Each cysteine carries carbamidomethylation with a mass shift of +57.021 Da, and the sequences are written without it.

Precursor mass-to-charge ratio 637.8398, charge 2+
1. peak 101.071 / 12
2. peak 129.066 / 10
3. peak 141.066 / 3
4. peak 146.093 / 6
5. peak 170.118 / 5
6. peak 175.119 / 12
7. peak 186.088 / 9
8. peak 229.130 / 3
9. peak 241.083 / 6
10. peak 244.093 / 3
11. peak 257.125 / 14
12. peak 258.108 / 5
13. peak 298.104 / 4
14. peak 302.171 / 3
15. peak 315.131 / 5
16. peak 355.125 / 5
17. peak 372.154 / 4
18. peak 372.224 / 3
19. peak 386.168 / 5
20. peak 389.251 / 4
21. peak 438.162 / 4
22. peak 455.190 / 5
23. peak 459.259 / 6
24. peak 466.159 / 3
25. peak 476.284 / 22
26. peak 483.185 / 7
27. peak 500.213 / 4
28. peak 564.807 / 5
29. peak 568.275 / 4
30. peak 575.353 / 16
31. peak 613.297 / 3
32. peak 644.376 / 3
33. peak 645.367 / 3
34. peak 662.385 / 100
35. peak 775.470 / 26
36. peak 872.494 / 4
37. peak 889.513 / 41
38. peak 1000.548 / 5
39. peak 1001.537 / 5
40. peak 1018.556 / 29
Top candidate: AGQENISVSK(hib)R
Confidence: probable
Alternative assignments: none
Modified residues: hydroxyisobutyrylation on K10 | Precursor mass error: +1.9 ppm | Bonds covered: 9 of 10 | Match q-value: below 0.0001 | Protein: Sodium/potassium-transporting ATPase subunit alpha-2 (Atp1a2, Q6PIE5) | Protein positions: 433-443 | Order not fixed by the main ion series: A1-G2
Annotation:
* 101.071 = a2
* 129.066 = b2
* 175.119 = y1
* 186.088 = int. GQ
* 229.130 = a3
* 244.093 = int. EN
* 257.125 = b3
* 258.108 = int. QE
* 302.171 = int. SK(hib)
* 315.131 = int. GQE
* 372.154 = int. QEN
* 372.224 = y2-NH3
* 386.168 = b4
* 389.251 = y2
* 459.259 = y3-NH3
* 476.284 = y3
* 483.185 = b5-NH3
* 500.213 = b5
* 564.807 = y9-H2O^2+
* 575.353 = y4
* 613.297 = b6
* 644.376 = y5-H2O
* 662.385 = y5
* 775.470 = y6
* 872.494 = y7-NH3
* 889.513 = y7
* 1000.548 = y8-H2O
* 1001.537 = y8-NH3
* 1018.556 = y8

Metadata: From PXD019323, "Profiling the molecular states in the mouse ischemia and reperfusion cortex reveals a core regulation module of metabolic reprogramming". The origin of the sample is Mus musculus. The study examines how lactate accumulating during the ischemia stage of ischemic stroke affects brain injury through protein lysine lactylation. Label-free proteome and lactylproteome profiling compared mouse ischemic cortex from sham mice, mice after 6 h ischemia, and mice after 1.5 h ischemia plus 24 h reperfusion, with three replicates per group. Proteolysis: trypsin. Data were collected with HCD fragmentation on Q Exactive Plus.